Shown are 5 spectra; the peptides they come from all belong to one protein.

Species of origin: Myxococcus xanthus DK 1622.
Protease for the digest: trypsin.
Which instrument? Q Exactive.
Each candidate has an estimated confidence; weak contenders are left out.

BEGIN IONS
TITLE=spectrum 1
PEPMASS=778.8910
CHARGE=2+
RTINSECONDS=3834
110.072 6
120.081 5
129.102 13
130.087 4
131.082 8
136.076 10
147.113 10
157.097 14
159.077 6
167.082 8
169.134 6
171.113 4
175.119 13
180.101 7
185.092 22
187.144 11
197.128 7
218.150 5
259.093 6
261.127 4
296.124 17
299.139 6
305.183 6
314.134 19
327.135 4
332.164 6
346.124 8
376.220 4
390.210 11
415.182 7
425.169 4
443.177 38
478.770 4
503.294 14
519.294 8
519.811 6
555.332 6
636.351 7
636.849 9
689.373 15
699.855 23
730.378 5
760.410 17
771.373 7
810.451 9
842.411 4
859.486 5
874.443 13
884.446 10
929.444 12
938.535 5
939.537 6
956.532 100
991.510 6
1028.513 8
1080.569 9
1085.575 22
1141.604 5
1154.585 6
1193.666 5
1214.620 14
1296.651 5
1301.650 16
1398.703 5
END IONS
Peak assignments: 175.119 = y1 +R; 390.210 = y3 +SQ; 503.294 = y4 +L; 689.373 = y5 +W; 760.410 = y6 +A; 859.486 = y7 +V; 956.532 = y8 +P; 478.770 = y8++; 1085.575 = y9 +E; 1214.620 = y10 +E; 1301.650 = y11 +S; 1398.703 = y12 +P; 699.855 = y12++; 159.077 = b2 +SA; 131.082 = a2; 157.097 = internal PS-CO; 167.082 = internal PS-H2O; 169.134 = internal PV-CO; 171.113 = internal VA; 185.092 = internal PS; 197.128 = internal PV; 259.093 = internal EE; 296.124 = internal PSE-H2O; 314.134 = internal PSE; 346.124 = internal SEE; 443.177 = internal PSEE
Top candidate: SAPSEEPVAWLSQR, probability 0.99
Likely interfering peptide: ERPETASLPVILVSAHDSSVAR/3 at m/z 778.75, with 771.373 = y7; 842.411 = y8; 884.446 = b8; 929.444 = y9; 1028.513 = y10; 1080.569 = b10; 1141.604 = y11

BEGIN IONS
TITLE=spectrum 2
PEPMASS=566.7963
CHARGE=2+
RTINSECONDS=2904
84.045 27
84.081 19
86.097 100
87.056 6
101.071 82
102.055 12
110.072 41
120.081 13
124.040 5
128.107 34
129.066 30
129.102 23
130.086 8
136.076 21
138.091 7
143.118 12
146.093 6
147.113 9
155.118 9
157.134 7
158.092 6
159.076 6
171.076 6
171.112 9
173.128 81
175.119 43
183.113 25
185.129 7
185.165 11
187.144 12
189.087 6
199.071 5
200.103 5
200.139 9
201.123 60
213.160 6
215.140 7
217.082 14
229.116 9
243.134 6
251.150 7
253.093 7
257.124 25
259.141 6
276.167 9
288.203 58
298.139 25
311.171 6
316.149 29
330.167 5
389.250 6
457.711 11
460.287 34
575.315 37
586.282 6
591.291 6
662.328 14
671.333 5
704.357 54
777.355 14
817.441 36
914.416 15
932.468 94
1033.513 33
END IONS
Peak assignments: 175.119 = y1 +R; 276.167 = y2 +T; 389.250 = y3 +L; 460.287 = y4 +A; 575.315 = y5 +D; 704.357 = y6 +E; 817.441 = y7 +L; 932.468 = y8 +D; 1033.513 = y9 +T; 201.123 = b2 +VT; 316.149 = b3 +D; 158.092 = y1-NH3; 259.141 = y2-NH3; 183.113 = b2-H2O; 298.139 = b3-H2O; 173.128 = a2; 157.134 = internal AL-CO; 185.129 = internal AL; 187.144 = internal LT-CO; 189.087 = internal TD-CO; 199.071 = internal TD-H2O; 215.140 = internal LT; 217.082 = internal TD; 229.116 = internal DL; 243.134 = internal LE; 330.167 = internal TDL; 84.045 = E-H2O immonium; 86.097 = L/I immonium; 102.055 = E immonium
Top candidate: VTDLEDALTR, probability 0.99
Likely interfering peptide: GAQVGLTGVHDAGMDLR/3 at m/z 566.29, with 129.066 = b2; 257.124 = b3; 288.203 = y2; 591.291 = y5; 662.328 = y6; 777.355 = y7; 914.416 = y8

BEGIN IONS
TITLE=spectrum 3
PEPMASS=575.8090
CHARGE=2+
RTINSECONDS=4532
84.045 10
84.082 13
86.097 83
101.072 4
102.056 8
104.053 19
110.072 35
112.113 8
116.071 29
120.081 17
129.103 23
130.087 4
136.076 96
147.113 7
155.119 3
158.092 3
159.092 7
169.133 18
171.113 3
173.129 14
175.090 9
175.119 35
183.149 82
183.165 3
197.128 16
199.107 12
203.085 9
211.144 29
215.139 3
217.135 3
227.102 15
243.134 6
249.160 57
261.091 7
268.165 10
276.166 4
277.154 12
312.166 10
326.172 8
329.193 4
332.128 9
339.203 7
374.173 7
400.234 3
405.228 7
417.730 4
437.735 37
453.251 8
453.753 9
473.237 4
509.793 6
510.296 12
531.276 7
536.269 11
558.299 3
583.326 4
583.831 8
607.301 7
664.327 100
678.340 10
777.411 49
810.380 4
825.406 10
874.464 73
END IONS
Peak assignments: 175.119 = y1 +R; 405.228 = y3 +VM; 536.269 = y4 +M; 607.301 = y5 +A; 664.327 = y6 +G; 777.411 = y7 +L; 874.464 = y8 +P; 437.735 = y8++; 277.154 = b2 +YL; 158.092 = y1-NH3; 249.160 = a2; 171.113 = internal LG; 175.090 = internal AM-CO; 183.149 = internal LP-CO; 203.085 = internal AM; 211.144 = internal LP; 268.165 = internal PLG; 339.203 = internal PLGA; 86.097 = L/I immonium; 104.053 = M immonium; 136.076 = Y immonium
Top candidate: YLPLGAMVMR, probability 0.99

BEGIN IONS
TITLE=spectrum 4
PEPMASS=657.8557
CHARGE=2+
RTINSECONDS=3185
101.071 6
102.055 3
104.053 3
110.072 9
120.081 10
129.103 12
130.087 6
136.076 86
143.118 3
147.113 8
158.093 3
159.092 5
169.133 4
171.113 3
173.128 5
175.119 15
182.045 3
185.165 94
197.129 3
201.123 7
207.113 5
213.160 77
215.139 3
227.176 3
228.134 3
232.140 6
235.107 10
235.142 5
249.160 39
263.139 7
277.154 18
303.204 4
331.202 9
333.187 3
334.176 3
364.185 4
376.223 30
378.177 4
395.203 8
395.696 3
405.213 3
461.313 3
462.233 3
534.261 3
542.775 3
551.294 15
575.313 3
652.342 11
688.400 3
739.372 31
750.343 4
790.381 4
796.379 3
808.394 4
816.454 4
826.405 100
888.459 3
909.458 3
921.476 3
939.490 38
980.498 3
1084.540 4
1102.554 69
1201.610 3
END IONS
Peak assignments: 175.119 = y1 +R; 232.140 = y2 +G; 395.203 = y3 +Y; 551.294 = y5 +GV; 652.342 = y6 +T; 739.372 = y7 +S; 826.405 = y8 +S; 939.490 = y9 +L; 1102.554 = y10 +Y; 1201.610 = y11 +V; 213.160 = b2 +LV; 376.223 = b3 +Y; 158.093 = y1-NH3; 378.177 = y3-NH3; 808.394 = y8-H2O; 921.476 = y9-H2O; 1084.540 = y10-H2O; 542.775 = y10-H2O++; 185.165 = a2; 173.128 = internal LS-CO; 201.123 = internal LS; 235.142 = internal VY-CO; 249.160 = internal YL-CO; 263.139 = internal VY; 277.154 = internal YL; 364.185 = internal YLS; 136.076 = Y immonium
Top candidate: LVYLSSTGVYGR, probability 0.99

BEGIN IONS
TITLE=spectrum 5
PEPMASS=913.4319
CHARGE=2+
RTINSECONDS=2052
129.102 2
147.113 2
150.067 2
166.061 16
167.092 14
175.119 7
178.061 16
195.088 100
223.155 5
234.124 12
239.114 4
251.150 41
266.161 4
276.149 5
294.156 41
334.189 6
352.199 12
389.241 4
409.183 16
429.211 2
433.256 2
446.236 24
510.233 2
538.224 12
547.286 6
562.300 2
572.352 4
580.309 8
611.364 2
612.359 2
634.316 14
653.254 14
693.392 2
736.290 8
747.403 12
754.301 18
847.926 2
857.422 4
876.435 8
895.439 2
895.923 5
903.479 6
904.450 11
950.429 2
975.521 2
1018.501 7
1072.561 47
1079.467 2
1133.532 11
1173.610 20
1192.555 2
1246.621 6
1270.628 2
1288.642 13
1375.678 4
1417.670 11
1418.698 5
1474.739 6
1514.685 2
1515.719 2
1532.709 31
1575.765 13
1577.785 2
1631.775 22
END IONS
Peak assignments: 175.119 = y1 +R; 446.236 = y4 +PSS; 547.286 = y5 +T; 634.316 = y6 +S; 747.403 = y7 +L; 876.435 = y8 +E; 975.521 = y9 +V; 1072.561 = y10 +P; 1173.610 = y11 +T; 1288.642 = y12 +D; 1417.670 = y13 +E; 1532.709 = y14 +D; 1631.775 = y15 +V; 195.088 = b2 +GH; 294.156 = b3 +V; 409.183 = b4 +D; 538.224 = b5 +E; 653.254 = b6 +D; 754.301 = b7 +T; 950.429 = b9 +PV; 1079.467 = b10 +E; 1192.555 = b11 +L; 429.211 = y4-NH3; 1270.628 = y12-H2O; 1514.685 = y14-H2O; 276.149 = b3-H2O; 736.290 = b7-H2O; 167.092 = a2; 266.161 = a3; 510.233 = a5
Top candidate: GHVDEDTPVELSTPSSR, probability 0.99

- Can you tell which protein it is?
  ActC (MXAN_3215, Q1D7F7).

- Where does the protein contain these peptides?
  VTDLEDALTR (48-57), LVYLSSTGVYGR (89-100), GHVDEDTPVELSTPSSR (103-119), YLPLGAMVMR (128-137), SAPSEEPVAWLSQR (199-212).

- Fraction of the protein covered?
  Covered residues: 63/437 (14%).